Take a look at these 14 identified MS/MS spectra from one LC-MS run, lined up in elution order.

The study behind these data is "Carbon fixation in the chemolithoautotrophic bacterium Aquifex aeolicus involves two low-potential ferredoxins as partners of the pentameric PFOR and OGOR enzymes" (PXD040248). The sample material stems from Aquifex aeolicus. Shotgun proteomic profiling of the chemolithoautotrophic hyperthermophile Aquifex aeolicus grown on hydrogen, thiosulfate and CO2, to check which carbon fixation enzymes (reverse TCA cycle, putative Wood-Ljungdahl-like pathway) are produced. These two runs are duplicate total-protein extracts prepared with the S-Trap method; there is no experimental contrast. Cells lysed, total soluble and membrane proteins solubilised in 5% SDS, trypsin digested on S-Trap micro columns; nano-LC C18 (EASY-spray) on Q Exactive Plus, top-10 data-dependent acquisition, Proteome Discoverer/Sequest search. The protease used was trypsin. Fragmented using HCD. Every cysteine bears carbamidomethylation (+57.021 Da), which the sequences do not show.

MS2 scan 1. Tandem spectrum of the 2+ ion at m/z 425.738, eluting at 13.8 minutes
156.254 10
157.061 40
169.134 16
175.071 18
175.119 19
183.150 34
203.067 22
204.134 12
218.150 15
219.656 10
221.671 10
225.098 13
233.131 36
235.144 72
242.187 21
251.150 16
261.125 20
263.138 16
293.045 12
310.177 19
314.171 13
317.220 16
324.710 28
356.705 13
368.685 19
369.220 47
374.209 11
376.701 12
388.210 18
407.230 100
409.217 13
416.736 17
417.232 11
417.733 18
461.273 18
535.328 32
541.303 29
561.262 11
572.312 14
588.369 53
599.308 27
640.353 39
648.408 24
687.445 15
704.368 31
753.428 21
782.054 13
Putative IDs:
#1 SDLKPYK [confident, 99%]
Modified residues: none
Formula: C39H63N9O12
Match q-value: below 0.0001
Protein match: Bifunctional NAD(P)H-hydrate repair enzyme Nnr (nnr, O67377)
Fragment assignments:
- a2+, 175.071
- b2+, 203.067
- y2+, 310.177
- y5++, 324.710
- y3+, 407.230
- precursor-H2O++, 416.736
- precursor-NH3++, 417.232
- y4+, 535.328
- b5+, 541.303
- y5+, 648.408
- b6+, 704.368

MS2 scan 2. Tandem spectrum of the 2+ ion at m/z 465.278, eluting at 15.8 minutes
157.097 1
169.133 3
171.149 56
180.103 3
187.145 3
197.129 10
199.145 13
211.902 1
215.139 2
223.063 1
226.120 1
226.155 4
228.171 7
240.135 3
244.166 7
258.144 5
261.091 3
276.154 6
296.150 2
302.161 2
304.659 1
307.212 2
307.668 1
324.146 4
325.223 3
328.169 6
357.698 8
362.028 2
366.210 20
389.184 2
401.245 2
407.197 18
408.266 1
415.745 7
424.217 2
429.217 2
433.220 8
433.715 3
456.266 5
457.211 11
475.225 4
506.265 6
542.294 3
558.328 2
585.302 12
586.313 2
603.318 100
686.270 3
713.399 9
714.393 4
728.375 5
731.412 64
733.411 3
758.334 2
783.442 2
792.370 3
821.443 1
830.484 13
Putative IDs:
#1 VVKPVMEK [confident, 99%]
Modified residues: none
Formula: C42H76N10O11S
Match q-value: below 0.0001
Protein match: Ketol-acid reductoisomerase (NADP(+)) (ilvC, O67289)
Fragment assignments:
- int(PV-CO), 169.133
- a2+, 171.149
- int(PV), 197.129
- b2+, 199.145
- int(KP), 226.155
- int(VK), 228.171
- y2-H2O+, 258.144
- int(ME), 261.091
- y2+, 276.154
- y5++, 302.161
- int(VKP), 325.223
- int(PVM), 328.169
- y6-NH3++, 357.698
- y6++, 366.210
- y3-H2O+, 389.184
- y3+, 407.197
- y7++, 415.745
- int(KPVM), 456.266
- int(PVME), 457.211
- y4+, 506.265
- y5-H2O+, 585.302
- y5+, 603.318
- y6-H2O+, 713.399
- y6-NH3+, 714.393
- y6+, 731.412
- b7+, 783.442
- y7+, 830.484

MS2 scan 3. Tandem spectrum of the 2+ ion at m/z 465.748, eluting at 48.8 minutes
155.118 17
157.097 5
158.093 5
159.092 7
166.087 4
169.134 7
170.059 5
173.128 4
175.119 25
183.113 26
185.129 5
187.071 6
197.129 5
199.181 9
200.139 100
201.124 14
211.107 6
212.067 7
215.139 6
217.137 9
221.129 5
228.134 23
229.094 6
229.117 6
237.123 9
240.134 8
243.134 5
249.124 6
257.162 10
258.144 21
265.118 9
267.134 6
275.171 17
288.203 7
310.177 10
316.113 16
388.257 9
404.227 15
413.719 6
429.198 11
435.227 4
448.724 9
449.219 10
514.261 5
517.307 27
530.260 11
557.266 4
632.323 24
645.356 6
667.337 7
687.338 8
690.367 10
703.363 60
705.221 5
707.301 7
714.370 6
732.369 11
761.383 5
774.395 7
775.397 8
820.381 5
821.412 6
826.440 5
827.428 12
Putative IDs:
#1 NLADEIQK [confident, 99%]
Modified residues: none
Formula: C39H67N11O15
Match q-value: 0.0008
Protein match: Pyridoxal phosphate homeostasis protein (aq_274, O66631)
Fragment assignments:
- a2+, 200.139
- b2-NH3+, 211.107
- b2+, 228.134
- y2-H2O+, 257.162
- y2-NH3+, 258.144
- y2+, 275.171
- int(ADE), 316.113
- y3+, 388.257
- int(LADE), 429.198
- y5+, 632.323
- y6+, 703.363

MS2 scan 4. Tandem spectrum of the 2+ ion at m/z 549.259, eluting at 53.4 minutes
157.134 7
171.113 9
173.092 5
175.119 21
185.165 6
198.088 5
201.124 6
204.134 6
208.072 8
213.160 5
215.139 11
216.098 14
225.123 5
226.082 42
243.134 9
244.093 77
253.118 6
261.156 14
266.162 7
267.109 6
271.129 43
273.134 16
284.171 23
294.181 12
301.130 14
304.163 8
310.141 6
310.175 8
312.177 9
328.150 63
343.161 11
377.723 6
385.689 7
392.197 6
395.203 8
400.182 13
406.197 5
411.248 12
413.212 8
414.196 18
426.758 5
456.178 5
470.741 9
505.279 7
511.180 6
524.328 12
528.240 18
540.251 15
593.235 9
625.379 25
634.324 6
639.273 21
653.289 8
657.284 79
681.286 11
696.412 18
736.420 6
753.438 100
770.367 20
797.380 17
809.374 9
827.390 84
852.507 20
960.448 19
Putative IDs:
#1 HYYELMGGK [probable, 90%]
Modified residues: none
Formula: C50H72N12O14S
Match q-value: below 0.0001
Protein match: Ferrochelatase (hemH, O67083)
Fragment assignments:
- y2+, 204.134
- y3+, 261.156
- a2+, 273.134
- b2+, 301.130
- y4+, 392.197
- y5+, 505.279
- precursor-H2O++, 540.251
- b4+, 593.235
- y6+, 634.324
- y7+, 797.380
- y8+, 960.448

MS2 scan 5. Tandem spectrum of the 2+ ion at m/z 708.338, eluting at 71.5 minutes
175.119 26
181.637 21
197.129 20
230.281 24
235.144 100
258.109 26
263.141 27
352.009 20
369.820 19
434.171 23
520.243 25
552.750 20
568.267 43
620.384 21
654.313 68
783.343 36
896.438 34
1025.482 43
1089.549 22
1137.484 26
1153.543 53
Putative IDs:
#1 YVQELEAADYSK [probable, 90%]
Modified residues: none
Formula: C63H94N14O23
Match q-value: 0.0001
Protein match: Hydrogenase large subunit (mbhL3, O66988)
Fragment assignments:
- a2+, 235.144
- int(QE), 258.109
- b2+, 263.141
- b4+, 520.243
- y10-H2O++, 568.267
- y6+, 654.313
- y8+, 896.438
- y9+, 1025.482
- y10+, 1153.543

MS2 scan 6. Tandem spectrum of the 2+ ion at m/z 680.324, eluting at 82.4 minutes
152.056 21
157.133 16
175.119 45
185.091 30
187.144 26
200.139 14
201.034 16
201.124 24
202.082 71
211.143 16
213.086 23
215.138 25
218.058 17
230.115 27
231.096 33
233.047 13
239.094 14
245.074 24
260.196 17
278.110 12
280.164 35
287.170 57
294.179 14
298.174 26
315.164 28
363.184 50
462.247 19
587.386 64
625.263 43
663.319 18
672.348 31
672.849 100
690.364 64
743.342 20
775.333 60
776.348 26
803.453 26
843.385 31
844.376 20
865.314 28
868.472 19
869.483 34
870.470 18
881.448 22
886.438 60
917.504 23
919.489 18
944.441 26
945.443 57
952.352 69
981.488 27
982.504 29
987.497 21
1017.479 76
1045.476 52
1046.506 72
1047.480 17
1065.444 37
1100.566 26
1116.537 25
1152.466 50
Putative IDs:
#1 SGGLTTTTAEM[Oxidation]FK [probable, 90%]
Modified residues: oxidation on M11
Formula: C57H94N14O22S
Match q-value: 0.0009
Protein match: Succinyl-CoA ligase alpha subunit (sucD1, O67729)
Fragment assignments:
- b3+, 202.082
- a4+, 287.170
- y2+, 294.179
- b4+, 315.164
- y7+, 843.385
- y8+, 944.441
- y9-CH4SO+, 981.488
- y9+, 1045.476

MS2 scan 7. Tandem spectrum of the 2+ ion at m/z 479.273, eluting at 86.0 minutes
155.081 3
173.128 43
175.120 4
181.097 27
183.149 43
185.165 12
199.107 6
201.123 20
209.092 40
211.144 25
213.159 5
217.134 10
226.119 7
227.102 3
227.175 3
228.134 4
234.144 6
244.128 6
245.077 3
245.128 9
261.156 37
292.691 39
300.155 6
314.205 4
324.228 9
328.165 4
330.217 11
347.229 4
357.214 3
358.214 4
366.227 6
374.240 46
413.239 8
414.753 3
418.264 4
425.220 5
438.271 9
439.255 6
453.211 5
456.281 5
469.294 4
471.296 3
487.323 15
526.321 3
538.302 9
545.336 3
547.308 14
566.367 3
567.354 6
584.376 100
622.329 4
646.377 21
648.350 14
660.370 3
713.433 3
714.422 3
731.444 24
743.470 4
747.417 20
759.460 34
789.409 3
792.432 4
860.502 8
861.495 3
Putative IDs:
#1 EPFPILNK [confident, 99%]
Modified residues: none
Formula: C46H72N10O12
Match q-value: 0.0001
Protein match: Heterodisulfide reductase subunit B (aq_392, O66713)
Fragment assignments:
- int(PI-CO), 183.149
- a2+, 199.107
- b2-H2O+, 209.092
- int(PI), 211.144
- int(PF-CO), 217.134
- b2+, 227.102
- int(IL), 227.175
- int(LN), 228.134
- y2-NH3+, 244.128
- int(PF), 245.128
- y2+, 261.156
- y5++, 292.691
- int(PIL), 324.228
- y3-NH3+, 357.214
- int(FPI), 358.214
- y6++, 366.227
- y3+, 374.240
- y7++, 414.753
- int(PILN), 438.271
- b4-H2O+, 453.211
- int(FPIL), 471.296
- y4+, 487.323
- y5-NH3+, 567.354
- y5+, 584.376
- y6-NH3+, 714.422
- y6+, 731.444

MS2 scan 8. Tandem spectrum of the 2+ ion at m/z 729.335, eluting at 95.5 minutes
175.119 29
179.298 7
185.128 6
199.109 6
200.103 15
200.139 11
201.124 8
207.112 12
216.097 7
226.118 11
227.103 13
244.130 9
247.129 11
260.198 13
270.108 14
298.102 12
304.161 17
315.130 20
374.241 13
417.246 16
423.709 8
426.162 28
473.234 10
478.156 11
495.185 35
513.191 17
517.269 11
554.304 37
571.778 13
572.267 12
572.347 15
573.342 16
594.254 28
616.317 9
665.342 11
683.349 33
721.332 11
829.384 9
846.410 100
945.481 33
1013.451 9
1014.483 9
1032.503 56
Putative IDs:
#1 [Gln->pyro-Glu]-QDAQSVYEHLER [confident, 99%]
Modified residues: cyclisation to pyroglutamate on the N-terminus
Formula: C62H92N18O23
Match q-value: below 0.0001
Protein match: PLD phosphodiesterase domain-containing protein (aq_1852, O67704)
Fragment assignments:
- y1+, 175.119
- int(AQ), 200.103
- int(QS), 216.097
- a3+, 270.108
- b3+, 298.102
- y2+, 304.161
- int(DAQ), 315.130
- y3+, 417.246
- y6++, 423.709
- b4+, 426.162
- b5-H2O+, 495.185
- b5+, 513.191
- y4+, 554.304
- y9-H2O++, 571.778
- y9-NH3++, 572.267
- b6-H2O+, 594.254
- y5-H2O+, 665.342
- y5+, 683.349
- y6-NH3+, 829.384
- y6+, 846.410
- y7+, 945.481
- y8+, 1032.503

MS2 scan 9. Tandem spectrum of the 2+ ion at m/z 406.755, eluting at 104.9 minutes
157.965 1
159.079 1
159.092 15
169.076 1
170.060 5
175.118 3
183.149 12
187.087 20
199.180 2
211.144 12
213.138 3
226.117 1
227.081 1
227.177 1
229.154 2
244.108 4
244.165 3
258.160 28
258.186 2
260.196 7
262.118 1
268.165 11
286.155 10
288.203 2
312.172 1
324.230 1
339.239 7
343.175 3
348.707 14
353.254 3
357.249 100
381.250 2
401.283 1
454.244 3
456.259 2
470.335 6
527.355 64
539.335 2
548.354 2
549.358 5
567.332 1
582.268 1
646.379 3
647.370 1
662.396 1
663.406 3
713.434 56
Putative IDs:
#1 VWGLPLK [confident, 99%]
Modified residues: none
Formula: C41H65N9O8
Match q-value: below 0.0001
Protein match: Argininosuccinate synthase (argG, O67213)
Fragment assignments:
- imm W, 159.092
- int(LP-CO), 183.149
- int(LP), 211.144
- int(WG), 244.108
- a2+, 258.160
- y2+, 260.196
- int(GLP), 268.165
- b2+, 286.155
- int(LPL), 324.230
- y3-H2O+, 339.239
- b3+, 343.175
- y6-NH3++, 348.707
- y3+, 357.249
- int(GLPL), 381.250
- int(WGLP), 454.244
- b4+, 456.259
- y4+, 470.335
- y5+, 527.355
- y6+, 713.434

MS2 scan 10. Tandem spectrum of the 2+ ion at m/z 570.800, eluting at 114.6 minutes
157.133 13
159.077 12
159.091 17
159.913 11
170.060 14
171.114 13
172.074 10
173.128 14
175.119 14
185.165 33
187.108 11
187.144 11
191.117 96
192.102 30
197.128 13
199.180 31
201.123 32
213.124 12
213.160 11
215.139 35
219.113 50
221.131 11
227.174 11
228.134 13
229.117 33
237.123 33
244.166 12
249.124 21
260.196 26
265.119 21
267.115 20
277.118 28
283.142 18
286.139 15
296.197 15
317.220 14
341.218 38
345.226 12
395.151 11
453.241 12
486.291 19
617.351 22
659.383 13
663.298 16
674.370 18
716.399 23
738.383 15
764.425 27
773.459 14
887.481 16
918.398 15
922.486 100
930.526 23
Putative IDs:
#1 AFGTFEEVLK [probable, 90%]
Modified residues: none
Formula: C54H81N11O16
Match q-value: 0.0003
Protein match: DNA-directed RNA polymerase subunit beta' (rpoC, O67763)
Fragment assignments:
- a2+, 191.117
- b2+, 219.113
- y2+, 260.196
- y8-NH3++, 453.241
- y5+, 617.351
- y6+, 764.425
- y8+, 922.486

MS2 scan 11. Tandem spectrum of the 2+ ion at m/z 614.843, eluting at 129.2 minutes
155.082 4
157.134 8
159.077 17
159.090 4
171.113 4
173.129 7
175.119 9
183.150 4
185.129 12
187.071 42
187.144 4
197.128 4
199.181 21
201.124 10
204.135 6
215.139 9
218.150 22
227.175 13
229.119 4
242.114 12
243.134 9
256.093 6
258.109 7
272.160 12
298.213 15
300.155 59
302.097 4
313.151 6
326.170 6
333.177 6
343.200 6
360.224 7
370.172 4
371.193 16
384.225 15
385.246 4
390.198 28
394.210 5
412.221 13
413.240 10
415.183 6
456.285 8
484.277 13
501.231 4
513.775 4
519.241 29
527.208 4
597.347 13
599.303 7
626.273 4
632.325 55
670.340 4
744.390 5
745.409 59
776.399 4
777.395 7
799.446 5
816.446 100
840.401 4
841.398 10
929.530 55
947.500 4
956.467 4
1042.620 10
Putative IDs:
#1 GEILAILEGDAK [confident, 99%]
Modified residues: none
Formula: C54H93N13O19
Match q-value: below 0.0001
Protein match: Probable nicotinate-nucleotide pyrophosphorylase [carboxylating] (nadC, O67029)
Fragment assignments:
- int(LA-CO), 157.134
- a2+, 159.077
- int(LA), 185.129
- b2+, 187.071
- int(IL-CO), 199.181
- y2-NH3+, 201.124
- int(EI-CO), 215.139
- y2+, 218.150
- int(IL), 227.175
- int(EI), 243.134
- a3+, 272.160
- int(ILA), 298.213
- b3+, 300.155
- int(EGD), 302.097
- y3+, 333.177
- a4+, 385.246
- y4+, 390.198
- b4+, 413.240
- int(LEGD), 415.183
- a5+, 456.285
- b5+, 484.277
- y5-H2O+, 501.231
- y5+, 519.241
- y6+, 632.325
- y7+, 745.409
- y8+, 816.446
- y9+, 929.530
- y10+, 1042.620

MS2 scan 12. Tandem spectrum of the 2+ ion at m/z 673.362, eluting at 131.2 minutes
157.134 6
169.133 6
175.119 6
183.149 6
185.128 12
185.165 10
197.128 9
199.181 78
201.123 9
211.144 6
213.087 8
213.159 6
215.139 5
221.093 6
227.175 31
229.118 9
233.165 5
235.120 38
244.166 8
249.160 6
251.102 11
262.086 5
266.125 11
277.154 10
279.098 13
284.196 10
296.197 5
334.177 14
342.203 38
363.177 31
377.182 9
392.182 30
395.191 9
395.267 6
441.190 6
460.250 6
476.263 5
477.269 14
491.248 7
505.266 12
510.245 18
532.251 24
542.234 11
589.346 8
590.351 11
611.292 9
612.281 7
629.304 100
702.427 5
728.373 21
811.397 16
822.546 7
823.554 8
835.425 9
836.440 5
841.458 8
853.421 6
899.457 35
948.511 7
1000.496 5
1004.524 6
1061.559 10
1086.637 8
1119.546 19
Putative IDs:
#1 GYIIPGLGDIGDR [probable, 90%]
Modified residues: none
Formula: C60H96N16O19
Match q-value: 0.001
Protein match: Uracil phosphoribosyltransferase (upp, O67914)
Fragment assignments:
- y1+, 175.119
- b2+, 221.093
- b3+, 334.177
- y4+, 460.250
- y9+, 899.457

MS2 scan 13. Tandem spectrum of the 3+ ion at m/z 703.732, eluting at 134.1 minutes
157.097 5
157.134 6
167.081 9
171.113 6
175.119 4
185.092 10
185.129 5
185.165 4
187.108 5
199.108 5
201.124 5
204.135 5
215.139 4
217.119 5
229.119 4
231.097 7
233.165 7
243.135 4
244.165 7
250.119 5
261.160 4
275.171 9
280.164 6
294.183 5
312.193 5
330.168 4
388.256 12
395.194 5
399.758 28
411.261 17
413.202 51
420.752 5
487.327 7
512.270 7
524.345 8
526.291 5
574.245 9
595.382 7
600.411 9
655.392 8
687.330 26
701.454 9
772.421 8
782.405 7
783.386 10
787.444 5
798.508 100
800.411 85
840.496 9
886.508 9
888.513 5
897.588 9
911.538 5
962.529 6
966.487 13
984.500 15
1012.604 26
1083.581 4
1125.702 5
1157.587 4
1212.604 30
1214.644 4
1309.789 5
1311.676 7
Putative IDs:
#1 KDNTDLLPSIDVPTLVIAGK [confident, 99%]
Modified residues: none
Formula: C94H161N23O31
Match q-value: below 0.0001
Protein match: AB hydrolase-1 domain-containing protein (aq_327, O66664)
Fragment assignments:
- int(PS-CO), 157.097
- int(IA-CO), 157.134
- int(PS-H2O), 167.081
- int(PT-CO), 171.113
- int(PS), 185.092
- int(IA), 185.129
- y2-NH3+, 187.108
- int(PT), 199.108
- int(SI), 201.124
- y2+, 204.135
- int(TL), 215.139
- int(DL), 229.119
- y5++, 244.165
- y3+, 275.171
- int(PTL-H2O), 294.183
- int(PTL), 312.193
- int(TDL), 330.168
- y4+, 388.256
- y8++, 399.758
- int(LLPS), 411.261
- int(PSID), 413.202
- y5+, 487.327
- int(PSIDV), 512.270
- int(PTLVI), 524.345
- b5+, 574.245
- int(PTLVIA), 595.382
- y6+, 600.411
- y13++, 655.392
- b6+, 687.330
- y7+, 701.454
- a7+, 772.421
- b7-H2O+, 782.405
- b7-NH3+, 783.386
- y8+, 798.508
- b7+, 800.411
- y9+, 897.588
- b9-H2O+, 966.487
- b9+, 984.500
- y10+, 1012.604
- y11+, 1125.702
- b11+, 1212.604
- y13+, 1309.789
- b12+, 1311.676

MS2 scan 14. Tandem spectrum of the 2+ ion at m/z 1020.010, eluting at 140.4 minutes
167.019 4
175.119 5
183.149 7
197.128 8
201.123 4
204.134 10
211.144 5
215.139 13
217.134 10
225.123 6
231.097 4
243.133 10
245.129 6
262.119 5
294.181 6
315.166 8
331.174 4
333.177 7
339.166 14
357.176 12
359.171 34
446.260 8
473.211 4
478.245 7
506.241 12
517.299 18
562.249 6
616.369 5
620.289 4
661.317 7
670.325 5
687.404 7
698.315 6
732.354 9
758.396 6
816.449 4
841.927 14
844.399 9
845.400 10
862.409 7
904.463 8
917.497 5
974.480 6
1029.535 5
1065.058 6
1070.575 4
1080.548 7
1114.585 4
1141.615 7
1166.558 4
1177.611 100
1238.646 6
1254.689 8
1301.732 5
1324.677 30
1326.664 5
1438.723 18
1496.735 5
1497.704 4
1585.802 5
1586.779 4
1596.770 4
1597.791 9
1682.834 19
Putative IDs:
#1 ELNPFNFPYTEAVALEGK [confident, 99%]
Modified residues: none
Formula: C95H139N21O29
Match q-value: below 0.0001
Protein match: Gliding motility protein (mglA1, O67509)
Fragment assignments:
- y2+, 204.134
- a2+, 215.139
- int(PF-CO), 217.134
- b2-H2O+, 225.123
- int(TE), 231.097
- b2+, 243.133
- int(PF), 245.129
- int(FN), 262.119
- y3-H2O+, 315.166
- y3+, 333.177
- b3-H2O+, 339.166
- b3+, 357.176
- int(NPF), 359.171
- y4+, 446.260
- int(NPFN), 473.211
- int(PFNF), 506.241
- y5+, 517.299
- int(PYTEA), 562.249
- y6+, 616.369
- int(PYTEAV), 661.317
- y7+, 687.404
- b6-NH3+, 698.315
- y8+, 816.449
- y15++, 841.927
- b7-H2O+, 844.399
- b7-H2O+ iso1, 845.400
- b7+, 862.409
- y9+, 917.497
- y10+, 1080.548
- y11+, 1177.611
- y12+, 1324.677
- y13+, 1438.723
- y14+, 1585.802
- y15+, 1682.834